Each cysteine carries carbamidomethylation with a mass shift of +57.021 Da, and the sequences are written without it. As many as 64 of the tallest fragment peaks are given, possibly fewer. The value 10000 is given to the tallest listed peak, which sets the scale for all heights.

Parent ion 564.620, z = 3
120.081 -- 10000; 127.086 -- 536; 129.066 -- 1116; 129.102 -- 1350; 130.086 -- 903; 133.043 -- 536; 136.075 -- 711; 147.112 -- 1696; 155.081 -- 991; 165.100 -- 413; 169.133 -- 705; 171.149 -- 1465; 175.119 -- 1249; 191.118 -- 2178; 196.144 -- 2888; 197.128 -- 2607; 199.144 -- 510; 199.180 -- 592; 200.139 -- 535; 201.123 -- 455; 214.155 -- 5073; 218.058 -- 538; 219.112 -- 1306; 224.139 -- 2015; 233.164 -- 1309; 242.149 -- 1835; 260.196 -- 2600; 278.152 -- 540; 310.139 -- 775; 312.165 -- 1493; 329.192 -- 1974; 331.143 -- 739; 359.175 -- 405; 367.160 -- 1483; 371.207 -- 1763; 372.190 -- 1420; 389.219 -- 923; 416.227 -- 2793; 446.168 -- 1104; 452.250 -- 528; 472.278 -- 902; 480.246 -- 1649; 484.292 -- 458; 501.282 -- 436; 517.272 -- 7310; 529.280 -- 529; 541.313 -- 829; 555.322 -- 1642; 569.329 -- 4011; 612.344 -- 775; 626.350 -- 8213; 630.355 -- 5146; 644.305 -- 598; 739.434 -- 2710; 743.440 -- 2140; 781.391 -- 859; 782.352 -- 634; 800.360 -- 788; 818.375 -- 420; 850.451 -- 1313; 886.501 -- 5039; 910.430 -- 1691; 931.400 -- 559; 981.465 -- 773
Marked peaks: 175.12 is y1 +R | 329.19 is y3 +PG | 165.10 is y3++ | 416.23 is y4 +S | 517.27 is y5 +T | 630.36 is y6 +L | 743.44 is y7 +I | 199.14 is b2 +VV | 359.18 is b3 +C | 529.28 is b5 +GI | 644.31 is b6 +D | 818.38 is b8 +SS | 312.17 is y3-NH3 | 612.34 is y6-H2O | 800.36 is b8-H2O | 931.40 is b9-H2O | 171.15 is a2 | 501.28 is a5 | 331.14 is internal CGI | 446.17 is internal CGID | 133.04 is imm. C(cam)
Best hit: VVCGIDSSMILTSPGR
P(correct): 99%
Elemental formula: C70H122N20O24S2 | Calculated mass: 1690.8382 Da | Share of listed intensity explained: 28% | Bonds covered: 11 of 15 | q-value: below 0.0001 | Order not shown by the fragments: G4-I5, P14-G15
Probably mixed in: QIFIGPPDIK [z=2] - 147.11 is y1 | 242.15 is b2 | 260.20 is y2 | 389.22 is b3 | 472.28 is y4 | 569.33 is y5 | 626.35 is y6 | 739.43 is y7 | 886.50 is y8

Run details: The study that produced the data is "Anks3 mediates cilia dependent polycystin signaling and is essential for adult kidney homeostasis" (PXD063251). Organism(s): Mus musculus. Experimental condition: strain: Pkd1 flox/flox; Pax8rtTA; TetOCre; material: primary kidney cell culture; extract: anti-Anks3 immunoprecipitate, 75 kDa gel band. Digestion: trypsin. Note that the instrument was Q Exactive Plus.